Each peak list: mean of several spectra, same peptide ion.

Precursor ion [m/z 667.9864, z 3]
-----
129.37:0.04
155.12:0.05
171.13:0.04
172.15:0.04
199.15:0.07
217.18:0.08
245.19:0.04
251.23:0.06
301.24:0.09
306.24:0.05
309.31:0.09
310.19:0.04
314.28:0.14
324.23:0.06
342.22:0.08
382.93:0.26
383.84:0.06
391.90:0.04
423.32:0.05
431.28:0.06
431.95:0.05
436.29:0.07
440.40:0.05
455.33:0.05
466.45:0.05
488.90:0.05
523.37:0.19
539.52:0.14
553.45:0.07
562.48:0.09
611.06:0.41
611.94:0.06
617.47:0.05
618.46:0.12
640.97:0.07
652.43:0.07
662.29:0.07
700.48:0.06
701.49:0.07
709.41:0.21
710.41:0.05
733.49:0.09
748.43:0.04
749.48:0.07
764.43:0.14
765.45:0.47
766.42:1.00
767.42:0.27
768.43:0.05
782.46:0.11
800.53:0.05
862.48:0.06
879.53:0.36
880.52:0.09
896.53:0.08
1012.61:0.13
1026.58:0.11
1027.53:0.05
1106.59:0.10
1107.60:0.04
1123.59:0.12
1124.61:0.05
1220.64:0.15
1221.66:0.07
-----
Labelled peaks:
- y2-NH3, 245.19
- b8-H2O 2+, 382.93
- b8 2+, 391.90
- b5-H2O, 423.32
- y4, 436.29
- b10 2+, 488.90
- y5, 523.37
- y11 2+ or b11 2+, 562.48
- y12 2+, 611.06
- b7-H2O, 617.47
- b7-NH3, 618.46
- y6, 652.43
- y7, 709.41
- y7 isotope, 710.41
- y8-H2O, 748.43
- y8-NH3, 749.48
- b8-H2O, 764.43
- b8-NH3, 765.45
- y8, 766.42
- y8 isotope, 767.42
- b8, 782.46
- y9 or b9, 879.53
- y10, 1026.58
- y10 isotope, 1027.53
- y11-NH3 or b11-NH3, 1106.59
- y11 or b11, 1123.59
- y12, 1220.64
- y12 isotope, 1221.66
What it could be:
1) QAGAIHGM[Oxidation]PPFLGGESSSSR - very likely, 90%
Calculated monoisotopic mass: 2000.9374 Da
Intensity explained: 66%
Cleavages seen: 7 of 19

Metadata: The material is from Zea mays. The data were collected using HCD fragmentation. Fragment m/z values are accurate only to about 0.5.